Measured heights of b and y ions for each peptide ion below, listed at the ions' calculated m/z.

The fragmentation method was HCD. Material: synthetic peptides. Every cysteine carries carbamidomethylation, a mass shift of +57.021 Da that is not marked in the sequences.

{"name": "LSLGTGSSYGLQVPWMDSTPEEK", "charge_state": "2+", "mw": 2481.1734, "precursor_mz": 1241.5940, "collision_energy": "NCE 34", "mass": [147.113, 201.123, 276.155, 502.251, 603.298, 690.330, 805.357, 936.398, 1122.477, 1219.530, 1318.598, 1446.657, 1616.762], "RelativeIntensity": [8, 10, 15, 94, 13, 22, 17, 21, 8, 100, 22, 9, 10], "assignment": ["y1", "b2", "y2", "y4", "y5", "y6", "y7", "y8", "y9", "y10", "y11", "y12", "y14"]}

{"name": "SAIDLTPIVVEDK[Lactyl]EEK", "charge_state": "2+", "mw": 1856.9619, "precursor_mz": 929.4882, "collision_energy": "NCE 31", "mass": [147.113, 159.076, 272.160, 276.155, 387.187, 405.198, 500.271, 601.319, 605.314, 629.332, 698.372, 720.341, 727.393, 736.398, 811.456, 849.384, 910.524, 948.452, 1009.593, 1047.520, 1160.604, 1253.662, 1257.657, 1358.705, 1471.789, 1586.816], "RelativeIntensity": [22, 22, 13, 6, 44, 5, 15, 15, 14, 2, 2, 12, 2, 4, 1, 14, 1, 17, 1, 15, 3, 1, 100, 24, 3, 4], "assignment": ["y1", "b2", "b3", "y2", "b4", "y3", "b5", "b6", "y4", "y10^2+", "b7", "y5", "b13^2+", "y12^2+", "b8", "y6", "b9", "y7", "b10", "y8", "y9", "b12", "y10", "y11", "y12", "y13"]}

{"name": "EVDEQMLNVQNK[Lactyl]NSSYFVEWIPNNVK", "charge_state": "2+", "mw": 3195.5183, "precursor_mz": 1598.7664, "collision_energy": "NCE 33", "mass": [147.113, 229.118, 246.181, 344.145, 360.224, 473.188, 474.267, 571.320, 601.246, 684.404, 732.287, 845.371, 870.483, 959.414, 999.526, 1058.482, 1098.594, 1245.663, 1582.790, 1696.833, 1896.949], "RelativeIntensity": [2, 1, 1, 2, 6, 2, 5, 100, 5, 13, 6, 3, 8, 3, 8, 5, 3, 3, 2, 2, 1], "assignment": ["y1", "b2", "y2", "b3", "y3", "b4", "y4", "y5", "b5", "y6", "b6", "b7", "y7", "b8", "y8", "b9", "y9", "y10", "y13", "y14", "y15"]}